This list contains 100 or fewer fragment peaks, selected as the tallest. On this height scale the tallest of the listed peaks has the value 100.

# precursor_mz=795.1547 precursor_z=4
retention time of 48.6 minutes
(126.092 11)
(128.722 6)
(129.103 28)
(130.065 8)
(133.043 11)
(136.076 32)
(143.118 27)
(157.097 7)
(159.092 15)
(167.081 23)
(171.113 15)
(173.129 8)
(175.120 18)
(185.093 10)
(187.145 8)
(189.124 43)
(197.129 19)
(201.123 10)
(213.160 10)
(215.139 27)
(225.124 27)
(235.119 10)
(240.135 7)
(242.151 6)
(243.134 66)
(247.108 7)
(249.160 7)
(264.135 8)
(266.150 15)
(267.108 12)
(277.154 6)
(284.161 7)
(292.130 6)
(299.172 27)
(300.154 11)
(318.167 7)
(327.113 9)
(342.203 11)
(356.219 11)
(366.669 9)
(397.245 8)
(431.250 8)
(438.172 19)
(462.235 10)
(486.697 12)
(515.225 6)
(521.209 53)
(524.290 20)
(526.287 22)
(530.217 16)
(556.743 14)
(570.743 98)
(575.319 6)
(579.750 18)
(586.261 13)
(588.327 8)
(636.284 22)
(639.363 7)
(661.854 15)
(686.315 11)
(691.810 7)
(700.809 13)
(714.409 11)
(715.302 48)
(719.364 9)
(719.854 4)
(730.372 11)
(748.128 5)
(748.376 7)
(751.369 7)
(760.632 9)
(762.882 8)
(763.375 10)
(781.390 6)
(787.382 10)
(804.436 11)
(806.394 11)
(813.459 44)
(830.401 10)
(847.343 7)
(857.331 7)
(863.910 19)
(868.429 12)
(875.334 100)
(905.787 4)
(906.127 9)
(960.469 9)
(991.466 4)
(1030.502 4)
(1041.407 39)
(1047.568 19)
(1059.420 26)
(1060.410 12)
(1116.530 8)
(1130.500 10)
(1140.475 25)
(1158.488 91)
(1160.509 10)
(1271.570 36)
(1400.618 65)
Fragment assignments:
175.120	y1
813.459	y7
1047.568	y9
524.290	y9^2+
588.327	y11^2+
661.854	y12^2+
719.364	y13^2+
762.882	y14^2+
806.394	y15^2+
863.910	y16^2+
868.429	y23^3+
906.127	y24^3+
960.469	y25^3+
171.113	b2
299.172	b3
462.235	b4
575.319	b5
143.118	a2
136.076	imm(Y)
Candidates, best first:
* GLQYLLEK[Carbamyl]GDYKDSSDFGAPHPQVQSVR	low
* GLQYLLEKGDYK[Carbamyl]DSSDFGAPHPQVQSVR	very low
Same sequence; the site is what is uncertain.
Protein match: Beta-crystallin B2 (CRYBB2, P43320) | Location: 161-188 | Taxon: Homo sapiens

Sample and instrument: The sample originates from Homo sapiens. Sample conditions: material: lens fiber cells; extract: urea-insoluble fraction; lens region: outer nucleus. enzyme=trypsin. Precursors were fragmented using HCD; instrument: Q Exactive.